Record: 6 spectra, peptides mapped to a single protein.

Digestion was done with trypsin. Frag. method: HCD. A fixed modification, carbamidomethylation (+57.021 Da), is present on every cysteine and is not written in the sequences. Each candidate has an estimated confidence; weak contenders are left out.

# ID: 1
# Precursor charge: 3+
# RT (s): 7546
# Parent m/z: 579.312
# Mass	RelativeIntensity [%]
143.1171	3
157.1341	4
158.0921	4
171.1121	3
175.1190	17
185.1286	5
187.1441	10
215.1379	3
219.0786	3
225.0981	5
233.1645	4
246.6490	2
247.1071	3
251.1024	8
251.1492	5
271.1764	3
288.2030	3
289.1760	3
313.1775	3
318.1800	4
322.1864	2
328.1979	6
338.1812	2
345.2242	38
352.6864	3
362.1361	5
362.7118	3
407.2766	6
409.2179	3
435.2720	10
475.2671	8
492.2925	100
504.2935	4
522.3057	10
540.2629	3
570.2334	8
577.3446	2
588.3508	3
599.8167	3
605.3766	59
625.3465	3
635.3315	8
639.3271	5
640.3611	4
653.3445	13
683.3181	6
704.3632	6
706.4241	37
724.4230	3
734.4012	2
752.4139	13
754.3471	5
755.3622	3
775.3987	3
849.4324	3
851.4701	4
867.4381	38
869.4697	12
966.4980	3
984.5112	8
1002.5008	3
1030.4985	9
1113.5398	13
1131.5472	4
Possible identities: {"LALHSMVDYTLFGIR": "secure, 99%"}
Fragment assignments: 143.1171 = int. GI-CO, 157.1341 = a(2), 158.0921 = y(1)-NH3, 171.1121 = int. GI, 175.1190 = y(1), 185.1286 = b(2), 187.1441 = int. TL-CO, 215.1379 = int. TL, 219.0786 = int. SM, 225.0981 = int. HS, 246.6490 = y(4)++, 251.1492 = int. LH, 271.1764 = y(2)-NH3, 288.2030 = y(2), 318.1800 = int. LFG, 322.1864 = int. ALH, 328.1979 = y(3)-NH3, 338.1812 = int. LHS, 345.2242 = y(3), 407.2766 = a(4), 409.2179 = int. ALHS, 435.2720 = b(4), 475.2671 = y(4)-NH3, 492.2925 = y(4), 504.2935 = b(5)-H2O, 522.3057 = b(5), 588.3508 = y(5)-NH3, 605.3766 = y(5), 625.3465 = a(6), 635.3315 = b(6)-H2O, 653.3445 = b(6), 706.4241 = y(6), 734.4012 = b(7)-H2O, 752.4139 = b(7), 849.4324 = b(8)-H2O, 851.4701 = y(7)-H2O, 867.4381 = b(8), 966.4980 = y(8)-H2O, 984.5112 = y(8), 1002.5008 = a(9), 1030.4985 = b(9), 1113.5398 = b(10)-H2O, 1131.5472 = b(10)

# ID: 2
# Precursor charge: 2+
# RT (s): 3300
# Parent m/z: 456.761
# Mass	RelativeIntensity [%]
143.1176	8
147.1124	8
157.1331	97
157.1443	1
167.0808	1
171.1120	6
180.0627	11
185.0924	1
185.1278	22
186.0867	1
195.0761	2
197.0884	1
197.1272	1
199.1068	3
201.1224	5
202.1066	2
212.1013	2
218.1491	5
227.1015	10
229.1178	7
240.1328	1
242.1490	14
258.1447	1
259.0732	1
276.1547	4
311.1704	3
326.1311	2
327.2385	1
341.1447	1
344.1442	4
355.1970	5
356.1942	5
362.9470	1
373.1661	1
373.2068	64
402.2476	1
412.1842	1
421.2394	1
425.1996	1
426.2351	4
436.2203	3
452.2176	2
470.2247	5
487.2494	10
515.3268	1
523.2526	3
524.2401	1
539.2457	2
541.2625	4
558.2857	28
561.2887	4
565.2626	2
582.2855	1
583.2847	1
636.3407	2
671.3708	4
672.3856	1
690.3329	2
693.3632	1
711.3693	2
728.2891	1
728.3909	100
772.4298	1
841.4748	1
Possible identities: {"AIGIANPEK": "secure, 99%"}
Fragment assignments: 143.1176 = int. IG-CO, 147.1124 = y(1), 157.1331 = a(2), 171.1120 = int. IG, 185.1278 = b(2), 186.0867 = int. AN, 199.1068 = int. PE-CO, 212.1013 = int. NP, 227.1015 = int. PE, 242.1490 = b(3), 258.1447 = y(2)-H2O, 276.1547 = y(2), 341.1447 = int. NPE, 355.1970 = y(3)-H2O, 356.1942 = int. GIAN, 373.2068 = y(3), 412.1842 = int. ANPE, 421.2394 = y(8)++, 470.2247 = y(4)-NH3, 487.2494 = y(4), 541.2625 = y(5)-NH3, 558.2857 = y(5), 671.3708 = y(6), 711.3693 = y(7)-NH3, 728.3909 = y(7), 841.4748 = y(8)

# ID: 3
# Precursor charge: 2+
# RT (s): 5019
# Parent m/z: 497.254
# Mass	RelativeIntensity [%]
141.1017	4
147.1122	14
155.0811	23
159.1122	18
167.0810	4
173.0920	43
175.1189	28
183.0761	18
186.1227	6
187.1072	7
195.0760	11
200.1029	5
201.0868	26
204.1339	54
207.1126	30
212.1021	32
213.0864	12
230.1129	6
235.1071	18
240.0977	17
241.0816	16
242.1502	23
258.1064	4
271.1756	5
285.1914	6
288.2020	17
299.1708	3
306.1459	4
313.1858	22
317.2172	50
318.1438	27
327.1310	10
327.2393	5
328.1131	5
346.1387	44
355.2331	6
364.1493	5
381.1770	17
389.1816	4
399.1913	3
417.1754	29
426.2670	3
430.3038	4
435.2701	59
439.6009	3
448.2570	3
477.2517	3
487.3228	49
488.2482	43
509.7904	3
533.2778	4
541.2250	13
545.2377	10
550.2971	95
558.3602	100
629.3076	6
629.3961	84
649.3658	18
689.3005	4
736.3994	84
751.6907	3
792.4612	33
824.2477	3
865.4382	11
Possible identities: {"QESVDFLR": "secure, 99%"}
Fragment assignments: 175.1189 = y(1), 230.1129 = a(2), 240.0977 = b(2)-H2O, 241.0816 = b(2)-NH3, 258.1064 = b(2), 271.1756 = y(2)-NH3, 288.2020 = y(2), 327.1310 = b(3)-H2O, 328.1131 = b(3)-NH3, 435.2701 = y(3), 488.2482 = precursor-H2O++, 541.2250 = b(5)-H2O, 550.2971 = y(4), 649.3658 = y(5), 736.3994 = y(6), 865.4382 = y(7)
Looks chimeric with: EAYAAGLLGK (2+, m/z 496.77): 147.1122 = y(1), 201.0868 = b(2), 204.1339 = y(2), 317.2172 = y(3), 364.1493 = b(3), 430.3038 = y(4), 487.3228 = y(5), 558.3602 = y(6), 629.3961 = y(7), 792.4612 = y(8)

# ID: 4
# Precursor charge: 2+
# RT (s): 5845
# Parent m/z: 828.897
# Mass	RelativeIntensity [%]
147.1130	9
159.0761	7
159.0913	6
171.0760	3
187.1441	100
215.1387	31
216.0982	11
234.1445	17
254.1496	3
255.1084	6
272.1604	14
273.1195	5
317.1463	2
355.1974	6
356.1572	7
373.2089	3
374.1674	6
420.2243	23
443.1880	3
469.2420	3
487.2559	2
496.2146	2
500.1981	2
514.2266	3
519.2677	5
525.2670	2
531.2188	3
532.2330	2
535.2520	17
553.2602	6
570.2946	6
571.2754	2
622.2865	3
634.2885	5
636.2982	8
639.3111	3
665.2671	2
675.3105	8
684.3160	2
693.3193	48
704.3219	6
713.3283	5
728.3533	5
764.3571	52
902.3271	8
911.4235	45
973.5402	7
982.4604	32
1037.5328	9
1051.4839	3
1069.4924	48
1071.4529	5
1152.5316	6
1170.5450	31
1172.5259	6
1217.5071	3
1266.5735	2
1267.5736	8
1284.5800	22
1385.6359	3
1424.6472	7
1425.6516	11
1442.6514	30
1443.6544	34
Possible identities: {"TLGTNTSAFAGTDWSK": "secure, 99%"}
Fragment assignments: 147.1130 = y(1), 159.0761 = int. GT, 159.0913 = immonium W, 187.1441 = a(2), 215.1387 = b(2), 216.0982 = int. TN, 234.1445 = y(2), 254.1496 = b(3)-H2O, 255.1084 = int. GTN-H2O, 272.1604 = b(3), 273.1195 = int. GTN, 317.1463 = int. TNT, 355.1974 = b(4)-H2O, 373.2089 = b(4), 374.1674 = int. GTNT, 420.2243 = y(3), 469.2420 = b(5)-H2O, 487.2559 = b(5), 535.2520 = y(4), 570.2946 = b(6)-H2O, 571.2754 = b(6)-NH3, 634.2885 = y(12)-NH3++, 636.2982 = y(5), 675.3105 = y(6)-H2O, 684.3160 = y(13)-H2O++, 693.3193 = y(6), 728.3533 = b(8)-H2O, 764.3571 = y(7), 911.4235 = y(8), 982.4604 = y(9), 1051.4839 = y(10)-H2O, 1069.4924 = y(10), 1152.5316 = y(11)-H2O, 1170.5450 = y(11), 1266.5735 = y(12)-H2O, 1284.5800 = y(12), 1385.6359 = y(13), 1424.6472 = y(14)-H2O, 1425.6516 = y(14)-H2O 13C, 1442.6514 = y(14), 1443.6544 = y(14) 13C

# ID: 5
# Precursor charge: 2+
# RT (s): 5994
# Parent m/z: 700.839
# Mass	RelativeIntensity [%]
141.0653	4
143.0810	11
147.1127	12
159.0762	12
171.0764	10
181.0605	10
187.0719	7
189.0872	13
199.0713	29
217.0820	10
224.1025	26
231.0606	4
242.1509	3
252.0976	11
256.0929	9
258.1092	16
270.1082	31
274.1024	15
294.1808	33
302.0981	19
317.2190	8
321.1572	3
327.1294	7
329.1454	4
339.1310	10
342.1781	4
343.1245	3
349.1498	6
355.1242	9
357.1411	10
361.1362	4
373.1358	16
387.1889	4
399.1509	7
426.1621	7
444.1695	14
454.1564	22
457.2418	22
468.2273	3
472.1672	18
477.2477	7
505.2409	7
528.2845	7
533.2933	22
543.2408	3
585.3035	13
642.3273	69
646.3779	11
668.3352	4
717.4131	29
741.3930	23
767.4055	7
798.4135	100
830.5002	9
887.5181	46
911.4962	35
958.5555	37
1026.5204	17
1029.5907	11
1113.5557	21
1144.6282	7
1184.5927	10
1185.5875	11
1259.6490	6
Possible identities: {"ESASDLGVGGAYFK": "secure, 99%"}
Fragment assignments: 141.0653 = int. SA-H2O, 147.1127 = y(1), 159.0762 = int. SA, 189.0872 = a(2), 199.0713 = b(2)-H2O, 217.0820 = b(2), 256.0929 = int. ASD-H2O, 270.1082 = b(3)-H2O, 274.1024 = int. ASD, 294.1808 = y(2), 349.1498 = int. GGAY, 357.1411 = b(4)-H2O, 361.1362 = int. SASD, 387.1889 = int. ASDL, 457.2418 = y(3), 472.1672 = b(5)-H2O, 528.2845 = y(4), 585.3035 = y(5), 642.3273 = y(6), 741.3930 = y(7), 798.4135 = y(8), 911.4962 = y(9), 1026.5204 = y(10), 1113.5557 = y(11), 1184.5927 = y(12), 1185.5875 = y(12) 13C
Looks chimeric with: AADDAAGLAISEGLK (2+, m/z 701.36): 143.0810 = b(2), 258.1092 = b(3), 317.2190 = y(3), 373.1358 = b(4), 444.1695 = b(5), 533.2933 = y(5), 646.3779 = y(6), 717.4131 = y(7), 830.5002 = y(8), 887.5181 = y(9), 958.5555 = y(10), 1029.5907 = y(11), 1259.6490 = y(13)

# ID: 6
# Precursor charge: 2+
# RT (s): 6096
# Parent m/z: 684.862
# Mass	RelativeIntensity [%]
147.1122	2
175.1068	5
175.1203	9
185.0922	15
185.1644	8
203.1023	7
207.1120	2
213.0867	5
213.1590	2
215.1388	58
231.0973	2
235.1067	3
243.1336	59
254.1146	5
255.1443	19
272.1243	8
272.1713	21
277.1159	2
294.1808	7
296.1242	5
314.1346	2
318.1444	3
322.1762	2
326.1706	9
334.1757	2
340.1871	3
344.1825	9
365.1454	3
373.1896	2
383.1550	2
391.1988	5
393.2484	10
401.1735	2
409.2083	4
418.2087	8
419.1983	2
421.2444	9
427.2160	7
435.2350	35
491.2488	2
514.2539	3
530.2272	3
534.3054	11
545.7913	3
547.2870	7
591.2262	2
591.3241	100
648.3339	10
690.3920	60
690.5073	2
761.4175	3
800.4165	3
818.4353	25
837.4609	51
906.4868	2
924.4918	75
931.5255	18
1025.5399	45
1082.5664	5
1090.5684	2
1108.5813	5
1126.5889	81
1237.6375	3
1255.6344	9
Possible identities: {"LETTSFVGVYPR": "secure, 99%"}
Fragment assignments: 175.1068 = int. TT-CO, 175.1203 = y(1), 185.0922 = int. TT-H2O, 203.1023 = int. TT, 207.1120 = int. SF-CO, 213.0867 = int. ET-H2O, 215.1388 = a(2), 231.0973 = int. ET, 235.1067 = int. SF, 243.1336 = b(2), 255.1443 = y(2)-NH3, 272.1713 = y(2), 326.1706 = b(3)-H2O, 334.1757 = int. SFV, 344.1825 = b(3), 391.1988 = int. SFVG, 418.2087 = y(3)-NH3, 427.2160 = b(4)-H2O, 435.2350 = y(3), 514.2539 = b(5)-H2O, 534.3054 = y(4), 591.3241 = y(5), 690.3920 = y(6), 837.4609 = y(7), 906.4868 = y(8)-H2O, 924.4918 = y(8), 1025.5399 = y(9), 1108.5813 = y(10)-H2O, 1126.5889 = y(10), 1255.6344 = y(11)

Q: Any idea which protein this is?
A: Uncharacterized protein (B9G79_05660, A0A1Z3N6I4, Bdellovibrio bacteriovorus).

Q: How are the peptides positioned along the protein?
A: LALHSMVDYTLFGIR (35-49), QESVDFLR (88-95), AIGIANPEK (96-104), LETTSFVGVYPR (183-194), ESASDLGVGGAYFK (212-225), TLGTNTSAFAGTDWSK (684-699).

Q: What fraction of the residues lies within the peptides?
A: The coverage comes to 74 of 901 residues, or 8%.